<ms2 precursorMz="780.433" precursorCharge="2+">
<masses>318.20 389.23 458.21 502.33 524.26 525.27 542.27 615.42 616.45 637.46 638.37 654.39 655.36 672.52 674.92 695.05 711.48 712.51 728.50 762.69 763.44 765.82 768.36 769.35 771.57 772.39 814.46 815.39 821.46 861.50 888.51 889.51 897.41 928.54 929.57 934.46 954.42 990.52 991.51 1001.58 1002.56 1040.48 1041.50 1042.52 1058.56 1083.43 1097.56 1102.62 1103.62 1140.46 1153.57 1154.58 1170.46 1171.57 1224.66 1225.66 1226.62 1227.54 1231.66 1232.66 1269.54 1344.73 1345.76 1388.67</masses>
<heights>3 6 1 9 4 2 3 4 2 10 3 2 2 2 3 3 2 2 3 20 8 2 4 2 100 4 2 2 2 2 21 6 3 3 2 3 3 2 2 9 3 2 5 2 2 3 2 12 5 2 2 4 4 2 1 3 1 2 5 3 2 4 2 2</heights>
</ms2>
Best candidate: QSLETIC[Carbamidomethyl]LLLAYK[Label:13C(6)15N(2)]
Probability correct: 0.99
Calculated monoisotopic mass: 1558.8520 Da | Explained intensity: 68% | Observed mass: 1558.851 Da | Order not shown by the fragments: Q1-S2, Y12-K13
Fragment ions: 318.20 y2 | 389.23 y3 | 458.21 b4 | 502.33 y4 | 542.27 b5-NH3 | 615.42 y5 | 616.45 y5 isotope | 654.39 b6-H2O | 711.48 y6-NH3 | 728.50 y6 | 771.57 precursor-H2O 2+ | 888.51 y7 | 889.51 y7 isotope | 928.54 b8-NH3 | 929.57 b8-NH3 isotope | 1001.58 y8 | 1002.56 y8 isotope | 1040.48 b9-H2O | 1041.50 b9-NH3 | 1042.52 b9-NH3 isotope | 1058.56 b9 | 1102.62 y9 | 1103.62 y9 isotope | 1154.58 b10-NH3 | 1224.66 b11-H2O | 1225.66 b11-NH3 | 1226.62 b11-NH3 isotope | 1231.66 y10 | 1232.66 y10 isotope | 1344.73 y11 | 1345.76 y11 isotope | 1388.67 b12-NH3

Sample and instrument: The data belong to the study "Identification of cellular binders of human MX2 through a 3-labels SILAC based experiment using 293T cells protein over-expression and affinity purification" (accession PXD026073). Species: Homo sapiens. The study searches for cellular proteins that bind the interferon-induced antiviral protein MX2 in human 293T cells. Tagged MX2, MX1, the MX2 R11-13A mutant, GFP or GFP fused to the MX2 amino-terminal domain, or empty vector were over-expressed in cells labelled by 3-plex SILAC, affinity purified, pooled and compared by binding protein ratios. Recorded for this sample: strain: 293T; material: cell lysate; extract: streptavidin affinity purification. Digest: trypsin. Measured on LTQ Orbitrap Velos. Fragment masses are of low resolution, good to about 0.5 m/z.